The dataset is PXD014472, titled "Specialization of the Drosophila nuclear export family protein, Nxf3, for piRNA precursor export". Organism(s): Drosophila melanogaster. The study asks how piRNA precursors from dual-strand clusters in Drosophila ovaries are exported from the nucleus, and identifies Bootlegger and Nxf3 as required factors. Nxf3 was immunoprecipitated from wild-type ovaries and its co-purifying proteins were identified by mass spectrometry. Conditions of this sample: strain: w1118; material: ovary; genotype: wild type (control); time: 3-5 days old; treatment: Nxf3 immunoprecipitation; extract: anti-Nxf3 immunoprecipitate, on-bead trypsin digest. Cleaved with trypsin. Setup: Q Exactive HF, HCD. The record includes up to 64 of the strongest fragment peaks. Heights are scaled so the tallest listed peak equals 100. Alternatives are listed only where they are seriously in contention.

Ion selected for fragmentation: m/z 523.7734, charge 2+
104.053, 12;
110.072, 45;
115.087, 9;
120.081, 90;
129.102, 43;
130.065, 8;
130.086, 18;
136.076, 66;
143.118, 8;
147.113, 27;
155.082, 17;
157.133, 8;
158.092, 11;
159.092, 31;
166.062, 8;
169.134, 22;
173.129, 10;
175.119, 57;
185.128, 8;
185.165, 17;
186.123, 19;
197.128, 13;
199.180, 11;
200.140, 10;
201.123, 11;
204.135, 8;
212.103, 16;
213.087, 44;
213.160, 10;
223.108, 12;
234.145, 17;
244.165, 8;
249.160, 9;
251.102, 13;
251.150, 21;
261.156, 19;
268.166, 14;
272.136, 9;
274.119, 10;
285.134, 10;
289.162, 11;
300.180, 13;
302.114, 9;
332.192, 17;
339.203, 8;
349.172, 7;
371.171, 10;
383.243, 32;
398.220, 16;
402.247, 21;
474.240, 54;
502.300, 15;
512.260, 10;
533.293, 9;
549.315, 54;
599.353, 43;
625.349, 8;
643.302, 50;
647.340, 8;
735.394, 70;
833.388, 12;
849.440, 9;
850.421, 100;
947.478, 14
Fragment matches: 175.119: y1 +R; 289.162: y2 +N; 402.247: y3 +L; 549.315: y4 +F; 735.394: y5 +W; 850.421: y6 +N(deam); 947.478: y7 +P; 474.240: y7 2+; 197.128: b2 +VP; 158.092: y1-NH3; 272.136: y2-NH3; 833.388: y6-NH3; 169.134: a2; 213.087: internal PN(deam); 274.119: internal N(deam)W-CO; 302.114: internal N(deam)W; 120.081: imm F; 159.092: imm W
Leading candidate: VPN(deam)WFLNR (prob. 99%)
Modifications: deamidation on N3; Theoretical neutral mass: 1045.5345 Da; Precursor error: -2.2 ppm; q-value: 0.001; Observed mass: 1045.532 Da; Residues the ladder does not order: none